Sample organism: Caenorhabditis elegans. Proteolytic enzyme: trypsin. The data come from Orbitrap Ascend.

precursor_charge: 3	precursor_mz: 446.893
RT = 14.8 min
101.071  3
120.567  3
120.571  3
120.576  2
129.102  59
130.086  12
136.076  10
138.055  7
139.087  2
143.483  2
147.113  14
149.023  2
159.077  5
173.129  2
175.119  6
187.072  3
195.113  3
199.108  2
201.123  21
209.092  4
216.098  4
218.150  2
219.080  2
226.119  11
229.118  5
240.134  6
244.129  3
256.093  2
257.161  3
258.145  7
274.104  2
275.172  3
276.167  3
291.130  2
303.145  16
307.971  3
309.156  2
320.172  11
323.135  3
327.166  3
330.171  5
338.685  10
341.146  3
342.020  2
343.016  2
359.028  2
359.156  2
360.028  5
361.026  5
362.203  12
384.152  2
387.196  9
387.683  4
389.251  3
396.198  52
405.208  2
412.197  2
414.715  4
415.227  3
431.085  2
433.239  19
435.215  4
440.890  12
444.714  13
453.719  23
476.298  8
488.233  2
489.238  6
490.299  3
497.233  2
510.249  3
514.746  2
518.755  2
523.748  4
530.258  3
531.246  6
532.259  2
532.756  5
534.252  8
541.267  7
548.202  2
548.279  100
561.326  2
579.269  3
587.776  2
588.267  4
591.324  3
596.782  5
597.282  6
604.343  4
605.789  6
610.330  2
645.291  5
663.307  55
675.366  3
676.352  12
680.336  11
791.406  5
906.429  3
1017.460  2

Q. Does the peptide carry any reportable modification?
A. Modifications to report: none.

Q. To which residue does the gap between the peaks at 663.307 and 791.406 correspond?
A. Measured gap 128.099 versus residue mass 128.095: a match to lysine (K).

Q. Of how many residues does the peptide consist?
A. Number of residues: 11.

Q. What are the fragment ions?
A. y1 147.113, y2 275.172, y3 362.203, y4 433.239, y6++ 338.685, y9++ 510.249, b2 320.172, b4 548.279, b5 663.307, b6 791.406, b7 906.429, b7++ 453.719, b8++ 489.238, b9++ 532.756, b10++ 596.782, y1-H2O 129.102, y1-NH3 130.086, y2-H2O 257.161, y2-NH3 258.145, y4-H2O 415.227, y5-H2O 530.258, y6-NH3++ 330.171, y7-NH3++ 387.683, b2-NH3 303.145, b5-H2O 645.291, b6-H2O++ 387.196, b7-H2O++ 444.714, b9-H2O++ 523.748, b10-H2O++ 587.776, b10-NH3++ 588.267, precursor-H2O+++ 440.890, internal-AS 159.077, internal-DA 187.072, internal-ID-CO 201.123, internal-SQ 216.098, internal-ID 229.118, internal-DK 244.129, internal-DAS-H2O 256.093, internal-DAS 274.104, internal-DDK 359.156, immonium Q 101.071, immonium Y 136.076, b10++ M+1 597.282

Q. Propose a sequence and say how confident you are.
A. YRIDDKDASQK
Certainty: firm, 99%

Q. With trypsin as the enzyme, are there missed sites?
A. Total missed: 2 (after R2 and K6).

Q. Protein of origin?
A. Chromosome condensation protein dpy-27 (dpy-27, P48996), residues 206 to 216.

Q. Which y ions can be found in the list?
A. y1, y2, y3, y4, y6 and y9.